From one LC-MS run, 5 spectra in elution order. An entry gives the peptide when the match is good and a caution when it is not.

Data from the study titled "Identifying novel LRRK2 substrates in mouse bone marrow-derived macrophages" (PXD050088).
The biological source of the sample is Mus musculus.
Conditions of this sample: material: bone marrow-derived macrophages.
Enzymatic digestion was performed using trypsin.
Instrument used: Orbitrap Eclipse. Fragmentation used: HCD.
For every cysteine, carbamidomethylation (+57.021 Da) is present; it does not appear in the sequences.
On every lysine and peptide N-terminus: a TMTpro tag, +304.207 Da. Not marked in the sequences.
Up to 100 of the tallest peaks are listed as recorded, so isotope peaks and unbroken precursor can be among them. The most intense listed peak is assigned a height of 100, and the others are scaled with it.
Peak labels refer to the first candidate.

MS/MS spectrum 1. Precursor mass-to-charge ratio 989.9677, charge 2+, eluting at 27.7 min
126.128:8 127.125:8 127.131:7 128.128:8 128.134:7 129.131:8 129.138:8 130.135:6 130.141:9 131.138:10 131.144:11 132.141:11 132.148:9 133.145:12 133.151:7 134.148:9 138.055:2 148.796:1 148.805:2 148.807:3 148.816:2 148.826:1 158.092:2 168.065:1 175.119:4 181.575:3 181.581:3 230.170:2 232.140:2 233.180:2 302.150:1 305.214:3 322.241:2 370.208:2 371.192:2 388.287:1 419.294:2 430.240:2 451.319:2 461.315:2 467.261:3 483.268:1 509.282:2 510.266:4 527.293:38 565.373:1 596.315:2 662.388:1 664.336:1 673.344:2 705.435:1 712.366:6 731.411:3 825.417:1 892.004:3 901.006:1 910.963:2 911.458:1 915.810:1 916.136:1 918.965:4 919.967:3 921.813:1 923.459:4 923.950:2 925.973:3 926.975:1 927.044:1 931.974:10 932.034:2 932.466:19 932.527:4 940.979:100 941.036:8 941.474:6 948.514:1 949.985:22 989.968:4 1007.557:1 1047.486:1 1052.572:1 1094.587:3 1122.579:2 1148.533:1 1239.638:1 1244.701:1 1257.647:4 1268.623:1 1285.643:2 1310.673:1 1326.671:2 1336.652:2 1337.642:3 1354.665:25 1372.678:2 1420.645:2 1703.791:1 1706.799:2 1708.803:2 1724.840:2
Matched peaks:
175.12  y1 +R
232.14  y2 +G
430.24  y4 +PT
527.29  y5 +P
461.32  b1 +R
662.39  b3 +SN
948.51  b6 +ATN
1122.58  b8 +SS
1285.64  b9 +Y
158.09  y1-NH3
509.28  y5-H2O
510.27  y5-NH3
596.32  y6-H3PO4
1047.49  y10-H3PO4
1148.53  y11-H3PO4
1420.65  y14-H3PO4
1268.62  b9-NH3
1354.67  b10-H3PO4
825.42  b13-H3PO4²⁺
1094.59  a8
1257.65  a9
940.98  parent-H3PO4²⁺
989.97  parent²⁺
305.21  tag ion
126.13  reporter ion
127.13  reporter ion
127.13  reporter ion
128.13  reporter ion
128.13  reporter ion
129.13  reporter ion
129.14  reporter ion
130.14  reporter ion
130.14  reporter ion
131.14  reporter ion
131.14  reporter ion
132.14  reporter ion
132.15  reporter ion
133.15  reporter ion
133.15  reporter ion
134.15  reporter ion
941.47  parent-H3PO4²⁺ M+1
Putative peptide: RSNATNSSYS[Phospho]PPTGR
Match probability: 0.99

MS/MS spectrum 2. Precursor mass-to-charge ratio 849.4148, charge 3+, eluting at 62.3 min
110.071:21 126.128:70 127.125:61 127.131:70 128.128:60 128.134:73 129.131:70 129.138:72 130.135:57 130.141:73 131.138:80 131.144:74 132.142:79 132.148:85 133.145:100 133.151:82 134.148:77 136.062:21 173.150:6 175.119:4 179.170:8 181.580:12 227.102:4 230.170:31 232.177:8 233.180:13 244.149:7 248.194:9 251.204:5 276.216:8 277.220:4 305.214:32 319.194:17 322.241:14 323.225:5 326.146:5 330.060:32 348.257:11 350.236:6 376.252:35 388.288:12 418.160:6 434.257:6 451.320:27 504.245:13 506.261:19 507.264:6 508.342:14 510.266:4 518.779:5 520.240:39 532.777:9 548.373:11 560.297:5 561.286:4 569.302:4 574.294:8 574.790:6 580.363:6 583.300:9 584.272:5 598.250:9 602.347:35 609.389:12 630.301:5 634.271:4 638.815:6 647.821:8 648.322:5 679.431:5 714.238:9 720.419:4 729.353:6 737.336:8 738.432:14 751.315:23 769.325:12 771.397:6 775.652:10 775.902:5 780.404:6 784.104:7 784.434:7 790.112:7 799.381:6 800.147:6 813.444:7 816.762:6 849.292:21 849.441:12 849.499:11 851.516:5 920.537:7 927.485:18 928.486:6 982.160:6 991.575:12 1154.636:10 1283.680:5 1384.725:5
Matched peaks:
451.32  y1 +K
508.34  y2 +G
609.39  y3 +T
738.43  y4 +E
851.52  y5 +I
376.25  b1 +A
602.35  b3 +PE
813.44  b5 +PN
927.49  b6 +N
532.78  b7²⁺ +H
583.30  b8²⁺ +T
647.82  b9²⁺ +E
729.35  b10²⁺ +Y
720.42  y4-H2O
920.54  y6-H3PO4
991.58  y7-H3PO4
1154.64  y8-H3PO4
1283.68  y9-H3PO4
1384.73  y10-H3PO4
574.29  b8-H2O²⁺
638.82  b9-H2O²⁺
799.38  b12-H3PO4²⁺
348.26  a1
816.76  parent-H3PO4³⁺
326.15  PNN internal
110.07  H immonium
305.21  tag ion
126.13  reporter ion
127.13  reporter ion
127.13  reporter ion
128.13  reporter ion
128.13  reporter ion
129.13  reporter ion
129.14  reporter ion
130.14  reporter ion
130.14  reporter ion
131.14  reporter ion
131.14  reporter ion
132.14  reporter ion
132.15  reporter ion
133.15  reporter ion
133.15  reporter ion
134.15  reporter ion
648.32  b9²⁺ M+1
928.49  b6 M+1
Putative peptide: APEPNNHTEYAS[Phospho]IETGK
Match probability: 0.99

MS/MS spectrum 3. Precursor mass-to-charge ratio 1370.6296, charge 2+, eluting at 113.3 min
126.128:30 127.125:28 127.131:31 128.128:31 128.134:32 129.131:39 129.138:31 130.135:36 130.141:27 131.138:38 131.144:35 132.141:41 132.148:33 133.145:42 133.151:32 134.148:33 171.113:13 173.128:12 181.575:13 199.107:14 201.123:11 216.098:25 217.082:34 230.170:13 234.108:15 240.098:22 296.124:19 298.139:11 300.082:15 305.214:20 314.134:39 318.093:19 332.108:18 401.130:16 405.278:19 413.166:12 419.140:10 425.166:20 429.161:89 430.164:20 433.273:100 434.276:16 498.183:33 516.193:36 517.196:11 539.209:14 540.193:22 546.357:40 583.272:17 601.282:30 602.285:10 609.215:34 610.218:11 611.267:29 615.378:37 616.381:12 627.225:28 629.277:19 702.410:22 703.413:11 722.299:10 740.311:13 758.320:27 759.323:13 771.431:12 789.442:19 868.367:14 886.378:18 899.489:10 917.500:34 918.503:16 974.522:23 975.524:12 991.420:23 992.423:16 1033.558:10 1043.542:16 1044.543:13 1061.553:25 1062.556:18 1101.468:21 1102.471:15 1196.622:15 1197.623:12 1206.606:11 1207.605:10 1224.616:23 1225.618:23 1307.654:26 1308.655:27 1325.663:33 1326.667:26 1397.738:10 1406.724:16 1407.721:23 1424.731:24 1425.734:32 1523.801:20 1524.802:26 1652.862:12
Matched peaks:
234.11  y2 +QS
991.42  y9
433.27  b1 +Q
546.36  b2 +L
216.10  y2-H2O
217.08  y2-NH3
1101.47  y10-H2O
615.38  b3-H3PO4
702.41  b4-H3PO4
789.44  b5-H3PO4
917.50  b6-H3PO4
974.52  b7-H3PO4
1061.55  b8-H3PO4
1224.62  b9-H3PO4
1325.66  b10-H3PO4
1424.73  b11-H3PO4
1523.80  b12-H3PO4
405.28  a1
296.12  PTD-H2O internal
300.08  DDS-H2O internal
314.13  PTD internal
318.09  DDS internal
332.11  TDD internal
419.14  TDDS internal
429.16  PTDD internal
516.19  PTDDS internal
629.28  PTDDSL internal
305.21  tag ion
126.13  reporter ion
127.13  reporter ion
127.13  reporter ion
128.13  reporter ion
128.13  reporter ion
129.13  reporter ion
129.14  reporter ion
130.14  reporter ion
130.14  reporter ion
131.14  reporter ion
131.14  reporter ion
132.14  reporter ion
132.15  reporter ion
133.15  reporter ion
133.15  reporter ion
134.15  reporter ion
430.16  PTDD internal M+1
434.28  b1 M+1
517.20  PTDDS internal M+1
616.38  b3-H3PO4 M+1
703.41  b4-H3PO4 M+1
918.50  b6-H3PO4 M+1
975.52  b7-H3PO4 M+1
992.42  y9 M+1
1062.56  b8-H3PO4 M+1
1102.47  y10-H2O M+1
1225.62  b9-H3PO4 M+1
1326.67  b10-H3PO4 M+1
1425.73  b11-H3PO4 M+1
1524.80  b12-H3PO4 M+1
Putative peptide: QLS[Phospho]SSQGSYTVVQPTDDSLEQS
Match probability: 0.70
Other contenders: QLSSS[Phospho]QGSYTVVQPTDDSLEQS, 0.20; QLSS[Phospho]SQGSYTVVQPTDDSLEQS, 0.10
Positional isomers that this scan does not fully resolve.

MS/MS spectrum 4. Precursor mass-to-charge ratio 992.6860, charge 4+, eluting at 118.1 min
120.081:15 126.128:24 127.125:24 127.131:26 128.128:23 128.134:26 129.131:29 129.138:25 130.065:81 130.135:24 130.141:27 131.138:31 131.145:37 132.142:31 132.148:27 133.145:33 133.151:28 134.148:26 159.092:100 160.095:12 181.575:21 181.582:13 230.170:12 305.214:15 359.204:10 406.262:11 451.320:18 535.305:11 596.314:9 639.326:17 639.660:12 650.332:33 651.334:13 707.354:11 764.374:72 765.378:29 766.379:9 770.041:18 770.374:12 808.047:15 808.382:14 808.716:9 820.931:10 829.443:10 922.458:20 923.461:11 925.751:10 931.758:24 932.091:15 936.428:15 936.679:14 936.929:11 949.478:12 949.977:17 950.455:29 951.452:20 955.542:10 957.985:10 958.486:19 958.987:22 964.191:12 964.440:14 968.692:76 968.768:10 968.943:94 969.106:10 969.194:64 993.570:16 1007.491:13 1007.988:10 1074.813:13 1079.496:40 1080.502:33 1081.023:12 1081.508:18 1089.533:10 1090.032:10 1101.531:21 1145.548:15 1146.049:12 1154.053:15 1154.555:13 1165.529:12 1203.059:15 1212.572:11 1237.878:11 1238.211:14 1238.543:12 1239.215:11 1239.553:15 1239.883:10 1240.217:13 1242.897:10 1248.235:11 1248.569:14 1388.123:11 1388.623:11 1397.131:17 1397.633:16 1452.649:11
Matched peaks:
359.20  y3 +SPR
957.99  y17²⁺
406.26  b1 +T
535.31  b2 +E
650.33  b3 +D
707.35  b4 +G
764.37  b5 +G
950.46  b6 +W
1079.50  b7 +E
949.48  y17-NH3²⁺
922.46  a6
120.08  F immonium
159.09  W immonium
305.21  tag ion
126.13  reporter ion
127.13  reporter ion
127.13  reporter ion
128.13  reporter ion
128.13  reporter ion
129.13  reporter ion
129.14  reporter ion
130.14  reporter ion
130.14  reporter ion
131.14  reporter ion
131.15  reporter ion
132.14  reporter ion
132.15  reporter ion
133.15  reporter ion
133.15  reporter ion
134.15  reporter ion
160.10  W immonium M+1
651.33  b3 M+1
765.38  b5 M+1
766.38  b5 M+2
923.46  a6 M+1
949.98  y17-NH3²⁺ M+1
951.45  b6 M+1
958.49  y17²⁺ M+1
958.99  y17²⁺ M+2
1080.50  b7 M+1
1081.51  b7 M+2
Putative peptide: TEDGGWEWS[Phospho]DDEFDEESEEGRAAISQLRSPR
Match probability: 0.70
Other contenders: TEDGGWEWSDDEFDEES[Phospho]EEGRAAISQLRSPR, 0.30
Positional isomers that this scan does not fully resolve.

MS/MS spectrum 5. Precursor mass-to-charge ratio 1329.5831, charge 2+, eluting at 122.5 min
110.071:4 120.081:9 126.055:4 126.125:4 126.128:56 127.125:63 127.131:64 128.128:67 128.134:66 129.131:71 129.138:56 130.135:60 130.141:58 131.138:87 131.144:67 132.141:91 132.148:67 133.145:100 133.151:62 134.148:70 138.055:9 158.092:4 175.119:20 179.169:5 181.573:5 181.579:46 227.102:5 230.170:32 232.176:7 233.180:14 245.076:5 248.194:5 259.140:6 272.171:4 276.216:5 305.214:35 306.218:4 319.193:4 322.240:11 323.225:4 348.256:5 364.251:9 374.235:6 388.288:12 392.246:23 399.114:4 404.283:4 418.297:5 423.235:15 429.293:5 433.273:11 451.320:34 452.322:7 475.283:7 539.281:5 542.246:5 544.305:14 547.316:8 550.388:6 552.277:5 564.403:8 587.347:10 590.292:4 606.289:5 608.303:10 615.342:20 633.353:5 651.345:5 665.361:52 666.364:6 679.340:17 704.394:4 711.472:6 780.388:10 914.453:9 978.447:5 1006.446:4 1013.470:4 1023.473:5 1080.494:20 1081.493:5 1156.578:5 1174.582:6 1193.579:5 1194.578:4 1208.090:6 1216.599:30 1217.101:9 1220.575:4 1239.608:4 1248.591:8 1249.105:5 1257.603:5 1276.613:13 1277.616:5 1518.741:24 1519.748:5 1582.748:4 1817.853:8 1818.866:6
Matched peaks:
175.12  y1 +R
423.24  y3 +FT
552.28  y4 +E
665.36  y5 +L
780.39  y6 +D
1023.47  y8 +NE
1080.49  y9 +G
1193.58  y10 +I
1582.75  y13 +LEM[Oxidation]
392.25  b1 +S
539.28  b2 +M[Oxidation]
158.09  y1-NH3
259.14  y2-NH3
1006.45  y8-NH3
1276.61  y11-CH4SO
1518.74  y13-CH4SO
475.28  b2-CH4SO
608.30  b3-H2O
633.35  b4-CH4SO
679.34  b4-H2O
978.45  b7-H3PO4
1220.58  b9-H3PO4
364.25  a1
120.08  F immonium
305.21  tag ion
126.13  reporter ion
126.13  reporter ion
127.13  reporter ion
127.13  reporter ion
128.13  reporter ion
128.13  reporter ion
129.13  reporter ion
129.14  reporter ion
130.14  reporter ion
130.14  reporter ion
131.14  reporter ion
131.14  reporter ion
132.14  reporter ion
132.15  reporter ion
133.15  reporter ion
133.15  reporter ion
134.15  reporter ion
306.22  tag ion M+1
666.36  y5 M+1
1081.49  y9 M+1
1194.58  y10 M+1
1277.62  y11-CH4SO M+1
1519.75  y13-CH4SO M+1
Putative peptide: SM[Oxidation]SAPS[Phospho]DLEM[Oxidation]IGNEDLEFTR
Match probability: 0.85
Other contenders: SM[Oxidation]S[Phospho]APSDLEM[Oxidation]IGNEDLEFTR, 0.15
Positional isomers that this scan does not fully resolve.